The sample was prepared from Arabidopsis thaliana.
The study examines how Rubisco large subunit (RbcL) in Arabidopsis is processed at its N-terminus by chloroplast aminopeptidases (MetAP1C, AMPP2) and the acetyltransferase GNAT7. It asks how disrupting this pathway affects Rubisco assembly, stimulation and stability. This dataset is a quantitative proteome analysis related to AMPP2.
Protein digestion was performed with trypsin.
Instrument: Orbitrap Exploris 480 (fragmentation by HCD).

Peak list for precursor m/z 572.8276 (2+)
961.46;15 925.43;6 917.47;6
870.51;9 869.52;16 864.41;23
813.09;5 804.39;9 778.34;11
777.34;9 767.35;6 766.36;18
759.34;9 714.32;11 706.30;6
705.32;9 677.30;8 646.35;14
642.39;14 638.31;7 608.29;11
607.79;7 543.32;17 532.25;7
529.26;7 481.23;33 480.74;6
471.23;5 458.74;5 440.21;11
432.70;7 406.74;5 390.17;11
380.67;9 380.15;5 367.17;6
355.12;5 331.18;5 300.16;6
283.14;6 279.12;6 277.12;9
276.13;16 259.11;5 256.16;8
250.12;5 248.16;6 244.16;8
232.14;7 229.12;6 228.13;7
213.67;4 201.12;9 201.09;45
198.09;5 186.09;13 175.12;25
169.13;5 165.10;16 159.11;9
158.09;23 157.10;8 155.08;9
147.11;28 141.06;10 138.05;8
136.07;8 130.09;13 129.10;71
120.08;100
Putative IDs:
  FQNLVGGGKPK | almost certain
Chemical formula: C52H85N15O14 | Error: +0.5 ppm | Matched intensity: 35% | Bonds covered: 6 of 10 | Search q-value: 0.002 | Residues the ladder does not order: F1-Q2, G6-K9
Peak annotations:
mz,ion
147.11,y1+
244.16,y2+
543.32,y6+
642.39,y7+
869.52,y9+
276.13,b2+
390.17,b3+
129.10,y1-H2O+
130.09,y1-NH3+
259.11,b2-NH3+
300.16,GGGK internal
120.08,imm(F)